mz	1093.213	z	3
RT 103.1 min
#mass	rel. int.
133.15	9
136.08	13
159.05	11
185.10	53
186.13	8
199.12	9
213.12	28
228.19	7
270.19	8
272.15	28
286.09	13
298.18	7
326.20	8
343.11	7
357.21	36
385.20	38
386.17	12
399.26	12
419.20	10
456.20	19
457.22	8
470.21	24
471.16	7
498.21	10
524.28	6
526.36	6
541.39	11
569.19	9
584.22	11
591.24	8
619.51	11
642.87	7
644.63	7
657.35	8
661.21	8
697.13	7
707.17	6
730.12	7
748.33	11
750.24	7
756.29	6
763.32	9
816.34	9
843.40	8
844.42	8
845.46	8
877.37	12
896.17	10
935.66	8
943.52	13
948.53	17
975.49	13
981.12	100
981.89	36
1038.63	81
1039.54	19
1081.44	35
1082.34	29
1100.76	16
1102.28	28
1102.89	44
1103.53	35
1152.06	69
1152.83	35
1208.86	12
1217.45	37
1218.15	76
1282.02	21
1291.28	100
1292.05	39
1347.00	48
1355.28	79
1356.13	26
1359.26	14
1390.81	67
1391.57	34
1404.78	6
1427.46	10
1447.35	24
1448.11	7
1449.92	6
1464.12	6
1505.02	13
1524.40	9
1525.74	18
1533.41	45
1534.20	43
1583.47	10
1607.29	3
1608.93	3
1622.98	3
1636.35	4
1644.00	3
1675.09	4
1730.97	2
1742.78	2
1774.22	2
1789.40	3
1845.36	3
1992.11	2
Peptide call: IVGDLAQFMVQN(deam)GLSRAEAEAQAEELSFPR, probability 90% or IVGDLAQFMVQNGLSRAEAEAQ(deam)AEELSFPR, probability 5%
Positional isomers that this scan does not fully resolve.
Chemical formula: C142H225N39O48S
Calculated mass: 3276.6085 Da
Explained intensity: 53%
Precursor neutral mass: 3276.617 Da
Explained peaks for the leading candidate: {"a2": 185.10, "b2": 213.12, "b3": 270.19, "y2": 272.15, "a4": 357.21, "b4": 385.20, "b4 M+1": 386.17, "y3": 419.20, "a5": 470.21, "b5": 498.21, "a6": 541.39, "b6": 569.19, "y5": 619.51, "y6": 748.33, "y15-H2O²⁺": 843.40, "b8": 844.42, "y7": 877.37, "y16²⁺": 896.17, "y17-H2O²⁺": 943.52, "y8": 948.53, "b9": 975.49, "y18²⁺": 981.12, "y19²⁺": 1038.63, "y20²⁺": 1102.89, "y21²⁺": 1152.06, "y22²⁺": 1217.45, "y23²⁺": 1291.28, "y24²⁺": 1355.28, "y25²⁺": 1390.81, "y26²⁺": 1447.35, "y27²⁺": 1505.02, "y28-H2O²⁺": 1524.40, "y28²⁺": 1533.41, "b16": 1730.97}

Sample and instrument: The sample was digested using trypsin. Instrument = Orbitrap Fusion; fragmentation = HCD. MS2 resolution: low (0.5 m/z tolerance).